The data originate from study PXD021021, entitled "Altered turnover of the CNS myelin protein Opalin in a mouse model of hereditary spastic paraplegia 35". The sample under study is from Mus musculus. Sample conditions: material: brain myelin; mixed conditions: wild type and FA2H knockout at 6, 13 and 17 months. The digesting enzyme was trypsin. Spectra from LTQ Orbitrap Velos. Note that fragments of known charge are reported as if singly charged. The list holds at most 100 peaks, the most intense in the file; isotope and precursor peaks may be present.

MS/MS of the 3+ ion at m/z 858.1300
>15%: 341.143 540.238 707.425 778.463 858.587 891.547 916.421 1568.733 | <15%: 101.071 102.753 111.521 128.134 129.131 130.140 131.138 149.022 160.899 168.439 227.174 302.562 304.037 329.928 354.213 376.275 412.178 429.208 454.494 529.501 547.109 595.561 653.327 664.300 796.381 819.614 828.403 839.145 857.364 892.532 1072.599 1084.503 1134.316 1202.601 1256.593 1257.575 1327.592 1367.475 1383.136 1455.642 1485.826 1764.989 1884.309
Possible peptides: {"[TMT6plex]-AFC[Propionamide]YMPAGDAQLLLAPSFK[TMT6plex]": "99%"}
Modified residues: a TMT 6/10/11-plex tag on the N-terminus, propionamide on C3 and a TMT 6/10/11-plex tag on K19
Calculated mass: 2571.3635 Da
Precursor error: +1.8 ppm
Explained intensity: 68%
Bonds covered: 9 of 18
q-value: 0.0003
Taxon: Mus musculus
Neutral mass: 2571.368 Da
Order not shown by the fragments: A1-M5, P6-A7, G8-A10, P16-F18
Assigned peaks: immonium Q (101.071), tag reporter (128.134), tag reporter (129.131), tag reporter (130.140), tag reporter (131.138), internal LL (227.174), internal PAGD (341.143), y4^2+ (354.213), y1 (376.275), internal PAGDA (412.178), internal PAGDAQ (540.238), y4 (707.425), y5 (778.463), y6 (891.547), b5 (916.421), b7 (1084.503), b10 (1327.592), b11 (1455.642), b12 (1568.733)